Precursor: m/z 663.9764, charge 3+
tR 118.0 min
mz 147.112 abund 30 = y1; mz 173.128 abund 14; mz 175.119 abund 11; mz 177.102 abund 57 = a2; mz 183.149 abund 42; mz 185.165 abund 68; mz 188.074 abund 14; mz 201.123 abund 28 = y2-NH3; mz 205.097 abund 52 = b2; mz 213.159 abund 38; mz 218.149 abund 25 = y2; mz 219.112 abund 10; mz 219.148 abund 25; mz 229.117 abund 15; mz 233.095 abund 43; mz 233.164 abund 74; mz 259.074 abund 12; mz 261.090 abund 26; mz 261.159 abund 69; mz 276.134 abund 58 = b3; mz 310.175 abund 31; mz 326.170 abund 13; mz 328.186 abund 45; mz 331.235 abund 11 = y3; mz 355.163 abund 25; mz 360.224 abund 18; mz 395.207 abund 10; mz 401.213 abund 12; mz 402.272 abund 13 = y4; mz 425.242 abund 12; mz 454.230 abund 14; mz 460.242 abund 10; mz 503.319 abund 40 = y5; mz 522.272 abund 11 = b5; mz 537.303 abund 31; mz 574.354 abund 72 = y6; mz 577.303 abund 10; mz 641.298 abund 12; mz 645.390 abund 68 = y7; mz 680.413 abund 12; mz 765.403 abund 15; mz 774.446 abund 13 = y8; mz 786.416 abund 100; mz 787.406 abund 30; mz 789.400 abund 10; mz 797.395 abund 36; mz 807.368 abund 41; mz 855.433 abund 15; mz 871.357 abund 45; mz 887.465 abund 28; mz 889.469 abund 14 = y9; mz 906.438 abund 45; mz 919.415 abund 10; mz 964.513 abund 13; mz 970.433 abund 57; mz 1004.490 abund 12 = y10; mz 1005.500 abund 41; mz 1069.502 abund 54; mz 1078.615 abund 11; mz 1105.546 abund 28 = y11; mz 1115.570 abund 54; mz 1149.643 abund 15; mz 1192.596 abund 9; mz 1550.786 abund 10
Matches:
1. GFAFVEM[Oxidation]STDDEAATAIAK (prob. 99%)
Elemental formula: C86H132N20O32S
Precursor error: +1.8 ppm
Share of listed intensity explained: 28%
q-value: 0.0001
Organism: Bdellovibrio bacteriovorus
Neutral mass: 1988.907 Da

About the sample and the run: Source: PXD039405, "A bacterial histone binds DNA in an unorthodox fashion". Sample details: organism: Bdellovibrio bacteriovorus; material: cells; extract: whole cell extract; method: Q Exactive, HCD, 120 min gradient. Proteins were subjected to digestion with trypsin. These are HCD spectra.